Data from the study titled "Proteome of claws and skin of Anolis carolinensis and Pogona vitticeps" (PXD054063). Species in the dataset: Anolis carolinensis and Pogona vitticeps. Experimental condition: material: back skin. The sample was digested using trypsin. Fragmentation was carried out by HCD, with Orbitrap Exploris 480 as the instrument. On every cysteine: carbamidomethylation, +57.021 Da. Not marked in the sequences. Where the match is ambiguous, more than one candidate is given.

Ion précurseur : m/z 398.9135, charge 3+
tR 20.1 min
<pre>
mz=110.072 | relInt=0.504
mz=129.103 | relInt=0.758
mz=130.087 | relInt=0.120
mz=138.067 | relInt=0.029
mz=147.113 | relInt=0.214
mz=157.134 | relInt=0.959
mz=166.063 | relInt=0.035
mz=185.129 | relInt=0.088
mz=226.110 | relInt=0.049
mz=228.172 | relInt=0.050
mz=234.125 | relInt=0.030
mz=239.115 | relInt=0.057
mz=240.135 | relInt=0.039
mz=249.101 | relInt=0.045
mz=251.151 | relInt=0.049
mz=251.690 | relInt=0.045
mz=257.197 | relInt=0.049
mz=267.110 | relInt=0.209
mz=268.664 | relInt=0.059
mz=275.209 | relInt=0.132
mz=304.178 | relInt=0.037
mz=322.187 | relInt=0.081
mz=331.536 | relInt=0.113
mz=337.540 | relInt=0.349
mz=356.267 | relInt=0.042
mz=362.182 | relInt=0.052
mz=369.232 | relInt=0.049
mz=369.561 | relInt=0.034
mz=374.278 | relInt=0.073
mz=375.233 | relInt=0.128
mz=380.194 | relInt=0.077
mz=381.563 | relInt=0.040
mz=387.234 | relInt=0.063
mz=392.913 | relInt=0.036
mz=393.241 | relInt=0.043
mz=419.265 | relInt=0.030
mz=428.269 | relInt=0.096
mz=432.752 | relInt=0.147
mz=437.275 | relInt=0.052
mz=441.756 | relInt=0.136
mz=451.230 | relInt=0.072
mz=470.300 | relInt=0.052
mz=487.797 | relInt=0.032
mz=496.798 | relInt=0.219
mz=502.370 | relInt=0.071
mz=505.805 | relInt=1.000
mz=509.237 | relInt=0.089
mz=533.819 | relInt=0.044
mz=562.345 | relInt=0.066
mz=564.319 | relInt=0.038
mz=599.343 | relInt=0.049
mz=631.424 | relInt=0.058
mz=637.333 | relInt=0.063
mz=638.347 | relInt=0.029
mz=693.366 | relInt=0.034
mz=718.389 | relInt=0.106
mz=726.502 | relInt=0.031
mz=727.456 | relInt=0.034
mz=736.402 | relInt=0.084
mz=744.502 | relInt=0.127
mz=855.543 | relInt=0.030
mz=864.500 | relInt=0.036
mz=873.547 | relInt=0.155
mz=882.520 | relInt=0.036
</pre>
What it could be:
- AIHELEKVKK - 99%
PTMs: none | Molecular formula: C54H95N15O15 | Calculated monoisotopic mass: 1193.7132 Da | Matched intensity: 82% | Residues the ladder does not order: none
Peak assignments: 147.113 [y1] | 275.209 [y2] | 374.278 [y3] | 502.370 [y4] | 251.690 [y4²⁺] | 631.424 [y5] | 744.502 [y6] | 873.547 [y7] | 437.275 [y7²⁺] | 505.805 [y8²⁺] | 337.540 [y8³⁺] | 562.345 [y9²⁺] | 375.233 [y9³⁺] | 185.129 [b2] | 322.187 [b3] | 451.230 [b4] | 564.319 [b5] | 693.366 [b6] | 129.103 [y1-H2O] | 130.087 [y1-NH3] | 257.197 [y2-H2O] | 356.267 [y3-H2O] | 855.543 [y7-H2O] | 428.269 [y7-H2O²⁺] | 496.798 [y8-H2O²⁺] | 304.178 [b3-H2O] | 157.134 [a2] | 392.913 [prec-H2O³⁺] | 393.241 [prec-NH3³⁺] | 228.172 [int. KV] | 239.115 [int. HE-CO] | 249.101 [int. HE-H2O] | 251.151 [int. IH] | 267.110 [int. HE] | 362.182 [int. IHE-H2O] | 380.194 [int. IHE] | 470.300 [int. LEKV] | 509.237 [int. HELE] | 110.072 [imm. H]